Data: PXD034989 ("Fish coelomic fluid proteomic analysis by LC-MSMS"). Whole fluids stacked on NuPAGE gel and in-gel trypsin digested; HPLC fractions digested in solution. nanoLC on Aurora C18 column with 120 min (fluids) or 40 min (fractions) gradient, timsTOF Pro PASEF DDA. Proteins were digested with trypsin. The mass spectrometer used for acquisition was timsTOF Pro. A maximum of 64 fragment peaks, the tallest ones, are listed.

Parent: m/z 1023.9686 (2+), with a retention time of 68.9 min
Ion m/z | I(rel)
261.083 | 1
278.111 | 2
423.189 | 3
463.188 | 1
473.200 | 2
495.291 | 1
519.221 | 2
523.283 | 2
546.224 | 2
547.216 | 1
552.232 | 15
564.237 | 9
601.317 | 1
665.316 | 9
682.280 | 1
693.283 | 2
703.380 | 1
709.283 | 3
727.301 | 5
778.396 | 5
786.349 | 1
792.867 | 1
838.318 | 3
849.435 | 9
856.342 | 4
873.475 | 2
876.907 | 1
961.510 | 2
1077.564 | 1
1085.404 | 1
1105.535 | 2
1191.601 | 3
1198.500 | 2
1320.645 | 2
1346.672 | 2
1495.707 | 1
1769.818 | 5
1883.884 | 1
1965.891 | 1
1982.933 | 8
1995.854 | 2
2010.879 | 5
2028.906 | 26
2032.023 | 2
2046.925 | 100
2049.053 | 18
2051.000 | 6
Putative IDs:
1. YNANTYENDIALIEM(ox)EK 99%
Mods: oxidation on M15
Chemical formula: C88H135N21O33S
Theoretical neutral mass: 2045.9252 Da
Precursor mass error: -1.2 ppm
Explained intensity: 68%
Cleavages seen: 13 of 16
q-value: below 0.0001
Protein: trypsin (CFI, A0A8K9XLC9)
Order taken from the database: A3-N4, M15-K17
Interpreted peaks:
b_2-NH3 261.08
b_2 278.11
y_3 423.19
b_4 463.19
b_5-H2O 546.22
b_5-NH3 547.22
y_4 552.23
b_5 564.24
y_5-CH4SO 601.32
y_5 665.32
b_6-H2O 709.28
b_6 727.30
y_6 778.40
y_13(2+) 792.87
y_7 849.44
b_7 856.34
y_15-NH3(2+) 876.91
y_9 1077.56
b_9 1085.40
y_10 1191.60
b_10 1198.50
y_11 1320.65
b_13 1495.71
y_15 1769.82
y_16 1883.88
prec 2046.93